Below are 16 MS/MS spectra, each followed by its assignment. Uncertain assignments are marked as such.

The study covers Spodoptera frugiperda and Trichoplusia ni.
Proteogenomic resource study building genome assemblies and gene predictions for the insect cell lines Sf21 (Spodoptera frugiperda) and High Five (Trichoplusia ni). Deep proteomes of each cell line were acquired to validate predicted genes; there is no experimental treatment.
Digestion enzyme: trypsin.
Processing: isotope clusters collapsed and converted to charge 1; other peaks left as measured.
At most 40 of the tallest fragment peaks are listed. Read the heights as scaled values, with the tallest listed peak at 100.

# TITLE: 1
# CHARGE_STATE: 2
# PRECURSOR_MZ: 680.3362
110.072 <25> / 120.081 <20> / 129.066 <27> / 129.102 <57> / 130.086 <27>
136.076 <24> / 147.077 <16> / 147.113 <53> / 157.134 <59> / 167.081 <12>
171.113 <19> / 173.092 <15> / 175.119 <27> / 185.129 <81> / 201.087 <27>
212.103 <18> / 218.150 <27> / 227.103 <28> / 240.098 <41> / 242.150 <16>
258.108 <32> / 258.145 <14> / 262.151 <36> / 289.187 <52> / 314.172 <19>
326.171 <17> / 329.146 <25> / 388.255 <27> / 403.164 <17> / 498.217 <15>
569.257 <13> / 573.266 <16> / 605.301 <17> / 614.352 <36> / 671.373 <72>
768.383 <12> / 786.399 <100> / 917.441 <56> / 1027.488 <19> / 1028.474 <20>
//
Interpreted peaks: none
ID: no reliable match

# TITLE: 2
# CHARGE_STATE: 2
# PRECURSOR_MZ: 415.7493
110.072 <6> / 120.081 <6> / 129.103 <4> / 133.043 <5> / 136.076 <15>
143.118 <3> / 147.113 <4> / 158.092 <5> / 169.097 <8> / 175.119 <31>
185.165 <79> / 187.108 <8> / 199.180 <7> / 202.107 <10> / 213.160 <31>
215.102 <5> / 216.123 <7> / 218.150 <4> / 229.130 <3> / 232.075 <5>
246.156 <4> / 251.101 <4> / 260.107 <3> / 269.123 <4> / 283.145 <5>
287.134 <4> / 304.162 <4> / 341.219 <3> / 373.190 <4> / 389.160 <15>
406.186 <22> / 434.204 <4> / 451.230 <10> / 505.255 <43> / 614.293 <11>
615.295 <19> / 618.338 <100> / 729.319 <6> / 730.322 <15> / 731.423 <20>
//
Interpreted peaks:
175.12 y1
246.16 y2
406.19 y3
505.26 y4
618.34 y5
731.42 y6
213.16 b2
158.09 y1-NH3
229.13 y2-NH3
389.16 y3-NH3
185.17 a2
232.08 internal C[Carbamidomethyl]A
260.11 internal VC[Carbamidomethyl]
373.19 internal LVC[Carbamidomethyl]
133.04 Imm-C(cam)
ID: VLLVC[Carbamidomethyl]AR
Estimated probability: 90%
Could also be: VILVC[Carbamidomethyl]AR, 5%
Calculated monoisotopic mass: 829.4844 Da; Order taken from the database: none

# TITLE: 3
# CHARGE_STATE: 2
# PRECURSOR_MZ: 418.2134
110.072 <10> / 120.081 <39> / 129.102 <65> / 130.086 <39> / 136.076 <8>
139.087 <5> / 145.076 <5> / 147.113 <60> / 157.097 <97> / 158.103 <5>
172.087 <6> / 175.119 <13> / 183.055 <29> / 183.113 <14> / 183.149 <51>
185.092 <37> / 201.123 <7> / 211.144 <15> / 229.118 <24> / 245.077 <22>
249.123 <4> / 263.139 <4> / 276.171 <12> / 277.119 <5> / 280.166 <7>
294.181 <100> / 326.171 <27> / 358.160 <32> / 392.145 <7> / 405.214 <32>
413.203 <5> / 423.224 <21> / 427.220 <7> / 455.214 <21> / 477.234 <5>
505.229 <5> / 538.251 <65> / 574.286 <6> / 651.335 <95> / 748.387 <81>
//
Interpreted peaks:
147.11 y1
294.18 y2
423.22 y3
538.25 y4
651.34 y5
326.17 y5++
748.39 y6
185.09 b2
413.20 b4
129.10 y1-H2O
130.09 y1-NH3
276.17 y2-H2O
405.21 y3-H2O
280.17 b3-H2O
157.10 a2
183.15 internal PL-CO
201.12 internal LD-CO
211.14 internal PL
229.12 internal LD
245.08 internal DE
249.12 internal EF-CO
277.12 internal EF
358.16 internal LDE
392.15 internal DEF
455.21 internal PLDE
505.23 internal LDEF
120.08 Imm-F
158.10 a2 13C
ID: SPLDEFK
Estimated probability: 95%
Calculated monoisotopic mass: 834.4123 Da; Order taken from the database: none

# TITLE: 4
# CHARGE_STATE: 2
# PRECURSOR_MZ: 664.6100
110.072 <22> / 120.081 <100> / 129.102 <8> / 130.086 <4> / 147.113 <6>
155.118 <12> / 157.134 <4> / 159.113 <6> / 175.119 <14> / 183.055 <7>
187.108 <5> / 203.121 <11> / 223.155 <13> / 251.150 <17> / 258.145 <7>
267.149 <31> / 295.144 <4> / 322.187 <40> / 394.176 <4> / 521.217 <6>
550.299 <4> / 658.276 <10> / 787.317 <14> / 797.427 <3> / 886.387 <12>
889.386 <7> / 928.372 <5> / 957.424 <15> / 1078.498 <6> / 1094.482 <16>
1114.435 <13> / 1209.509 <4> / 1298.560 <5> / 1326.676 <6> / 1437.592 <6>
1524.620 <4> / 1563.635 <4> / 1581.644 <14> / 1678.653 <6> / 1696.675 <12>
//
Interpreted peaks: none
ID: unidentified

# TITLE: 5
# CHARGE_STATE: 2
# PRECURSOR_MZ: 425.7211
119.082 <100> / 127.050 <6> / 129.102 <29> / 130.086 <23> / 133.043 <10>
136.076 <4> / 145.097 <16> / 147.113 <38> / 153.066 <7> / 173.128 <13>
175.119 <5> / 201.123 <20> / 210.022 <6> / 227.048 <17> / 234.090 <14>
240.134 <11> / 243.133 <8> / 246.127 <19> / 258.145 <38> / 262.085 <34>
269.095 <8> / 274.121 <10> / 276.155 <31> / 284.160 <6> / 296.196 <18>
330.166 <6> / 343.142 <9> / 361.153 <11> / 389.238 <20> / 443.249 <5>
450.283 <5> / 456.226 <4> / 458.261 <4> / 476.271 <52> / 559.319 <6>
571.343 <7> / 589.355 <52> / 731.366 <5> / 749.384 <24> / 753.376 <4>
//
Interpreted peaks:
147.11 y1
276.16 y2
389.24 y3
476.27 y4
589.36 y5
749.38 y6
262.09 b2
129.10 y1-H2O
130.09 y1-NH3
258.15 y2-H2O
458.26 y4-H2O
571.34 y5-H2O
234.09 a2
173.13 internal LS-CO
201.12 internal LS
243.13 internal LE
246.13 internal C[Carbamidomethyl]L-CO
274.12 internal C[Carbamidomethyl]L
330.17 internal SLE
343.14 internal C[Carbamidomethyl]LS-H2O
361.15 internal C[Carbamidomethyl]LS
443.25 internal LSLE
133.04 Imm-C(cam)
ID: TC[Carbamidomethyl]LSLEK
Estimated probability: 98%
Calculated monoisotopic mass: 849.4266 Da; From protein: PC4 and SFRS1-interacting protein (LOC118279795, A0A9R0DIN4); Order taken from the database: none

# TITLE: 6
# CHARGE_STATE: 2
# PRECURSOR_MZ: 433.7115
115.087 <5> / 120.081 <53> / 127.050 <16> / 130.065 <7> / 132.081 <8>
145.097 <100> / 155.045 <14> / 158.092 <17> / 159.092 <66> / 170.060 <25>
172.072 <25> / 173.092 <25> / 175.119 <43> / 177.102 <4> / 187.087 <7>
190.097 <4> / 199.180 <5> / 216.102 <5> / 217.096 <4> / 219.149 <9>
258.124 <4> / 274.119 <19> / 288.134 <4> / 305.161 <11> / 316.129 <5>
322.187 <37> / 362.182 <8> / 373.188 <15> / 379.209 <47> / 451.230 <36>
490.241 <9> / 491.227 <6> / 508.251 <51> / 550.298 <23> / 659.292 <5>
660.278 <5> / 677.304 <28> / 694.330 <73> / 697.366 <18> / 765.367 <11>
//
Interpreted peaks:
175.12 y1
322.19 y2
379.21 y3
508.25 y4
694.33 y5
765.37 y6
173.09 b2
158.09 y1-NH3
305.16 y2-NH3
362.18 y3-NH3
490.24 y4-H2O
491.23 y4-NH3
677.30 y5-NH3
145.10 a2
258.12 internal AW
288.13 internal WE-CO
316.13 internal WE
120.08 Imm-F
159.09 Imm-W
ID: TAWEGFR
Estimated probability: 98%
Calculated monoisotopic mass: 865.4083 Da; Order taken from the database: none

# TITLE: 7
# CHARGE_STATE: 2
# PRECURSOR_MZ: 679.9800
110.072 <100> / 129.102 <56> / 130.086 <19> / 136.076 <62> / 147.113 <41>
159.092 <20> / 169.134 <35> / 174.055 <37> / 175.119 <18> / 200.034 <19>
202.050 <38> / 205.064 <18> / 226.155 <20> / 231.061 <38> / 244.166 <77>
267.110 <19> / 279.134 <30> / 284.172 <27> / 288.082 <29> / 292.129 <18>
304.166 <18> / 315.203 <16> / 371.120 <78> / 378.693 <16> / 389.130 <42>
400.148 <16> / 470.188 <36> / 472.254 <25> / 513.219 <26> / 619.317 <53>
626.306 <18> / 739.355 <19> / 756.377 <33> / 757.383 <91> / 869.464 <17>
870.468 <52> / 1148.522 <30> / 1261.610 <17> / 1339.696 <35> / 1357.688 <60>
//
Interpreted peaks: none
ID: no reliable match

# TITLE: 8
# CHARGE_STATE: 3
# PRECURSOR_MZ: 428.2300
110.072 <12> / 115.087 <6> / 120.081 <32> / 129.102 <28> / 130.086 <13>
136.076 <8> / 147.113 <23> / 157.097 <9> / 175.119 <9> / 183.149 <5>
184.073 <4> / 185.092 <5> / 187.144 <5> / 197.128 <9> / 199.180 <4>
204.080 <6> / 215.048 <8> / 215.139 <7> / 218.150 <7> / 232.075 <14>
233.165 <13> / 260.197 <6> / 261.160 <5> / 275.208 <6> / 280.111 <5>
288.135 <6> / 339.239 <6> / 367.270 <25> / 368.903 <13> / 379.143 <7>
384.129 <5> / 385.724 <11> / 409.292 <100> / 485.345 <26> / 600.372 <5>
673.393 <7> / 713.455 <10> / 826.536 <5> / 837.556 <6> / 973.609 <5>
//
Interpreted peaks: none
ID: no peptide assigned

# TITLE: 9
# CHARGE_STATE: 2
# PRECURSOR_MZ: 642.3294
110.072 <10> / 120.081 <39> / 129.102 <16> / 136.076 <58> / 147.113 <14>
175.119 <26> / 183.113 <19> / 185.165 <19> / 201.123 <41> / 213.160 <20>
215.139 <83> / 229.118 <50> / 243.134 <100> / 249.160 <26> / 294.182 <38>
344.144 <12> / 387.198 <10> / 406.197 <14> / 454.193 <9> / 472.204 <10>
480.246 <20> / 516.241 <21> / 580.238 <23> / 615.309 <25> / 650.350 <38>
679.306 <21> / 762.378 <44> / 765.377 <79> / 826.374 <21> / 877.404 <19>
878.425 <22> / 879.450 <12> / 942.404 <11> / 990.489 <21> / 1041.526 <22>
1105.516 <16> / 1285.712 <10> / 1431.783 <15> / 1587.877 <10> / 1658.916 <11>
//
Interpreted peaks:
147.11 y1
294.18 y2
229.12 b2
877.40 b7
990.49 b8
129.10 y1-H2O
201.12 a2
406.20 internal YEL
472.20 internal DIQD
120.08 Imm-F
136.08 Imm-Y
ID: LDIQDYELFK
Estimated probability: 55%

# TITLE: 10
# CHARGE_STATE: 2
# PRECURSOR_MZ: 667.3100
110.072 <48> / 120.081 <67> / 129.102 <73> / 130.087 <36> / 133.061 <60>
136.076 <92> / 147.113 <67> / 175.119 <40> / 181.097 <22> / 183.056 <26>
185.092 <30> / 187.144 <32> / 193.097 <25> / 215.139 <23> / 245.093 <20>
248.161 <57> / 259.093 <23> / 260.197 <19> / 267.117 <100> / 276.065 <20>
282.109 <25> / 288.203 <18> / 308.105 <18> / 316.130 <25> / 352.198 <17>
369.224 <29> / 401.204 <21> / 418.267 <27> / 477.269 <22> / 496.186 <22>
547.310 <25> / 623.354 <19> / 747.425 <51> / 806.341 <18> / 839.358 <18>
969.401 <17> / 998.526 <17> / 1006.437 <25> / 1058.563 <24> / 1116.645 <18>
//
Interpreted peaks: none
ID: unidentified

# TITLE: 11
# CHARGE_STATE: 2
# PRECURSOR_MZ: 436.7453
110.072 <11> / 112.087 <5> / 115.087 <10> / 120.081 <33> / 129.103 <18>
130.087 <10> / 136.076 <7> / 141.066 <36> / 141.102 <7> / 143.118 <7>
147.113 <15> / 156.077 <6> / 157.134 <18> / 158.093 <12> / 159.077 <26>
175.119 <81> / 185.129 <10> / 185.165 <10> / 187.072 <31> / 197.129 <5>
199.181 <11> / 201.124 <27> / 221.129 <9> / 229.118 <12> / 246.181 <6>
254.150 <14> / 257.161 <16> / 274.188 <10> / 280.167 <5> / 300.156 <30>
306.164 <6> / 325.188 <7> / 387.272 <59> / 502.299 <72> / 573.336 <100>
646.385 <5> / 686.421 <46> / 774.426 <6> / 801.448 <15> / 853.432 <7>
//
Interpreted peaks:
175.12 y1
274.19 y2
387.27 y3
502.30 y4
573.34 y5
686.42 y6
801.45 y7
187.07 b2
300.16 b3
158.09 y1-NH3
257.16 y2-NH3
159.08 a2
157.13 internal LA-CO
185.13 internal LA
201.12 internal DL-CO
229.12 internal DL
112.09 Imm-R-NH3
ID: ADLADIVR
Estimated probability: 99%
Calculated monoisotopic mass: 871.4763 Da; From protein: SFRICE_024918 (SFRICE_024918, A0A2H1VKZ1); Order taken from the database: none

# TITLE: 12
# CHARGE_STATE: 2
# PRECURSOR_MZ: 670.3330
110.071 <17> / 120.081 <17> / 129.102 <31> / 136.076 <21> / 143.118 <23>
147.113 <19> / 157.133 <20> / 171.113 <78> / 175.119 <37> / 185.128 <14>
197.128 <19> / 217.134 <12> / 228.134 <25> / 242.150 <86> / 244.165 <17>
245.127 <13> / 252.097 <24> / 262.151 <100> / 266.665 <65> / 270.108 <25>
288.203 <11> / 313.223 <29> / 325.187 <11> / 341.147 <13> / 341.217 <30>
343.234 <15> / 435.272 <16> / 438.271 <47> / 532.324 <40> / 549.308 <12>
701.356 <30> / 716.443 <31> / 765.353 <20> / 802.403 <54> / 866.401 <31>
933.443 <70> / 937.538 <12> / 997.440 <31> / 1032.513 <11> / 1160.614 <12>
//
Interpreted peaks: none
ID: no peptide assigned

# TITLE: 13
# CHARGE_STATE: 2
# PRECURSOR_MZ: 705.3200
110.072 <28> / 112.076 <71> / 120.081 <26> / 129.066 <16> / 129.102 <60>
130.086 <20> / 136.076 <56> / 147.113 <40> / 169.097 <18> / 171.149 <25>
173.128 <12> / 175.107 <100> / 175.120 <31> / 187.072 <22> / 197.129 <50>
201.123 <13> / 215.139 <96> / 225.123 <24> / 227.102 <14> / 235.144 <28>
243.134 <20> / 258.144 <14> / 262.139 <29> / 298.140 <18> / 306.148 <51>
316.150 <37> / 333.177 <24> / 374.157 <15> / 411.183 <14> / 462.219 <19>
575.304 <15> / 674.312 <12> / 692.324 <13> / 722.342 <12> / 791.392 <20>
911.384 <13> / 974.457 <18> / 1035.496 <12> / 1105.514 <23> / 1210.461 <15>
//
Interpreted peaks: none
ID: unidentified

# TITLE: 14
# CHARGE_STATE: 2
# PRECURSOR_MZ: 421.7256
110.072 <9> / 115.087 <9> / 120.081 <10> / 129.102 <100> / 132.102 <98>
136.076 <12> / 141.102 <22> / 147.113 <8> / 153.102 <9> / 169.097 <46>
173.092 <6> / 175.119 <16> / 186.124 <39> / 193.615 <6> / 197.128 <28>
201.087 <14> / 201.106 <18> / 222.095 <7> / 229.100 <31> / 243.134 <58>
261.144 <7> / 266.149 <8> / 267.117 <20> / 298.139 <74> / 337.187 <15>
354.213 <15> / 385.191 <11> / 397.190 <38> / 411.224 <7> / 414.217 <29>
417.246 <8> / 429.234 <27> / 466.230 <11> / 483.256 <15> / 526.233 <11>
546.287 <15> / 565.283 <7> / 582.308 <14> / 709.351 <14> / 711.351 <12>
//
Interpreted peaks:
132.10 y1
261.14 y2
429.23 y4
186.12 b2
414.22 b4
582.31 b6
711.35 b7
243.13 y2-H2O
411.22 y4-H2O
169.10 b2-NH3
266.15 b3-NH3
397.19 b4-NH3
565.28 b6-NH3
173.09 internal AE-CO
201.09 internal AE
201.11 internal PM-CO
229.10 internal PM
298.14 internal PAE
526.23 internal PMPAE
ID: GKPMPAEL
Estimated probability: 60%

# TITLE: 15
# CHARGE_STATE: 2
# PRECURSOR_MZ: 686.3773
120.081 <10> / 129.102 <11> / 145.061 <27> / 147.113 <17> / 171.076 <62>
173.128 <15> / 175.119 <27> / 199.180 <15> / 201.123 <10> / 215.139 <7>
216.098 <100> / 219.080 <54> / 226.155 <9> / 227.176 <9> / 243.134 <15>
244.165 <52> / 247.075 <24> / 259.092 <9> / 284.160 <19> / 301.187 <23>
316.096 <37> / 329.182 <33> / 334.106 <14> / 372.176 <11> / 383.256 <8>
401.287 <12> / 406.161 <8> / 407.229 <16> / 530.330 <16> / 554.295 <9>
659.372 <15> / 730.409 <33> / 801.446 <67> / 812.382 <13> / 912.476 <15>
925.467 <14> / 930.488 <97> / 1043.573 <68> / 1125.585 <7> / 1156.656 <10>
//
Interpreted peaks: none
ID: unknown

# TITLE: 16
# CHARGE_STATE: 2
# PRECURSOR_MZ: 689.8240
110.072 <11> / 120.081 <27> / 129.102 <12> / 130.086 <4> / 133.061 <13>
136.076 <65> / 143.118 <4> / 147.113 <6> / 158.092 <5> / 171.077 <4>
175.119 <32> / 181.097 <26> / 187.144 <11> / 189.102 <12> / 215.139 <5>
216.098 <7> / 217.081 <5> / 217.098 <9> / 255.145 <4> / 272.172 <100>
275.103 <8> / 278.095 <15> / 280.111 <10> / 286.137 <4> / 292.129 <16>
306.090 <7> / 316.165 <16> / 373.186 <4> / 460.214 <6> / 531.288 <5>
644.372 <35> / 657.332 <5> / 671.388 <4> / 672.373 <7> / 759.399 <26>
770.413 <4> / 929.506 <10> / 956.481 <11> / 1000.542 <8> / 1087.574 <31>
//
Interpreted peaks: none
ID: no confident match